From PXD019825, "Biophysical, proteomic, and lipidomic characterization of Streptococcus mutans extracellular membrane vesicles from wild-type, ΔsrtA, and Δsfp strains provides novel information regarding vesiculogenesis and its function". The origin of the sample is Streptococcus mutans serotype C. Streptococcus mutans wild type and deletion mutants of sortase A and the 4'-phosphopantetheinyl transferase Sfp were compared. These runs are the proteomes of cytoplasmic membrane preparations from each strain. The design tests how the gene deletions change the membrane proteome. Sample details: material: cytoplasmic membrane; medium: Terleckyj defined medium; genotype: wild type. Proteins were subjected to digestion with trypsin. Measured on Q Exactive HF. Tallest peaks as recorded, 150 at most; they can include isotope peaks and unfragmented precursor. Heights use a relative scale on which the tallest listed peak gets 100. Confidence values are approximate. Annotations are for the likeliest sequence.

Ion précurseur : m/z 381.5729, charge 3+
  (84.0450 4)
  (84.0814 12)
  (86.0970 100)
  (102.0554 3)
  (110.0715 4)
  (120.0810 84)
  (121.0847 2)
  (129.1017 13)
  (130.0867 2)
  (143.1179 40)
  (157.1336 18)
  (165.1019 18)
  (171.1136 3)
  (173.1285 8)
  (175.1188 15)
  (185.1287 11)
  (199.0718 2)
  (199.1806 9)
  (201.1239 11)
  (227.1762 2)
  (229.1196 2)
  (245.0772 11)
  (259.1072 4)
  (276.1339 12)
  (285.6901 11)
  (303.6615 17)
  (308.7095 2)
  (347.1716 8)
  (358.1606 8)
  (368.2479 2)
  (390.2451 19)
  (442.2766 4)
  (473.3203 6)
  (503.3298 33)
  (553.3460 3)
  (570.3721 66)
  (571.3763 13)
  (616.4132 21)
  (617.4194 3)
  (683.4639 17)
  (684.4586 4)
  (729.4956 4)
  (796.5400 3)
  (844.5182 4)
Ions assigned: 473.3203 (y4) | 570.3721 (y5) | 285.6901 (y5^2) | 796.5400 (y7) | 276.1339 (b2) | 347.1716 (b3) | 129.1017 (y1-H2O) | 130.0867 (y1-NH3) | 553.3460 (y5-NH3) | 259.1072 (b2-NH3) | 157.1336 (AI-CO internal) | 185.1287 (AI internal) | 199.1806 (IL-CO internal) | 227.1762 (IL internal) | 84.0450 (imm(Q-NH3)) | 84.0814 (imm(K-NH3)) | 86.0970 (imm(L/I)) | 120.0810 (imm(F)) | 121.0847 (imm(F)+i) | 571.3763 (y5+i)
Assignment: FQAILPLRGK
Probability correct: 50%
Other contenders: FQAILPIRGK [50%]
Mass alone cannot separate the I and L versions.
Observed mass: 1141.697 Da
Likely interfering peptide: AVEDLLLSKR (3+), giving 171.1136 (b2) | 175.1188 (y1) | 390.2451 (y3) | 503.3298 (y4) | 616.4132 (y5) | 729.4956 (y6)